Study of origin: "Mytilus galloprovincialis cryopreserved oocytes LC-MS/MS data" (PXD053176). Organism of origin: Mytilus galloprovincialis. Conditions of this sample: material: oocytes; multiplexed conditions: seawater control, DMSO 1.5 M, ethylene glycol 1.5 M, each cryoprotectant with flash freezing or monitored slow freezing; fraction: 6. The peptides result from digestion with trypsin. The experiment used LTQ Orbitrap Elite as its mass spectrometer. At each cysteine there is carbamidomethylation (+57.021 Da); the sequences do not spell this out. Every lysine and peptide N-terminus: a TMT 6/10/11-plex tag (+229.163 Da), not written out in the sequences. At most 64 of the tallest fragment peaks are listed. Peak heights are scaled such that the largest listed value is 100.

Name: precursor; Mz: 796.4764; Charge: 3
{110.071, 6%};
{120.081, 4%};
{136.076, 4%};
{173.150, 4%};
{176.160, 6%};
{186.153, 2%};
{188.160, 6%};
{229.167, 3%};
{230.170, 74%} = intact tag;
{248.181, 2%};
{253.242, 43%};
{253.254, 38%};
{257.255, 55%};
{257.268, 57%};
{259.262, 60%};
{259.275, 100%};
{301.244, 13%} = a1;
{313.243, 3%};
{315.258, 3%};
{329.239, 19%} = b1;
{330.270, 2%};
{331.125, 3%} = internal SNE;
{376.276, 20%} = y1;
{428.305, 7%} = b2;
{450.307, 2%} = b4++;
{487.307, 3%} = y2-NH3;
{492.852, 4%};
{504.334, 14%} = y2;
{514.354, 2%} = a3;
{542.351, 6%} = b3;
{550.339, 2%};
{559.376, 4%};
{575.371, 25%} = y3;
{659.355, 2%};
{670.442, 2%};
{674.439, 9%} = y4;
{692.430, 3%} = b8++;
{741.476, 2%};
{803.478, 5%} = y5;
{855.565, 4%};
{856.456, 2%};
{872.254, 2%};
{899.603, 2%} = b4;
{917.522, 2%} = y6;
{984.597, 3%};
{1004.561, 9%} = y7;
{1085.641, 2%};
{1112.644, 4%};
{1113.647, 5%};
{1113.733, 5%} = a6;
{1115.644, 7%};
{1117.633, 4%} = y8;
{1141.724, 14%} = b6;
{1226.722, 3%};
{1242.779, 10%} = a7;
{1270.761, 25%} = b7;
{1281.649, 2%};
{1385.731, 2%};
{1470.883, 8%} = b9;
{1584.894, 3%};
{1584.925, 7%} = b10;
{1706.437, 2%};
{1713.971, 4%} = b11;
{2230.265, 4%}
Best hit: VVNKLEEISNEVAQK
Reliability: very strong
Mods: only the fixed ones; Intensity explained: 39%; Bond coverage: 13 of 14; Precursor neutral mass: 2386.407 Da; Order taken from the database: L5-E6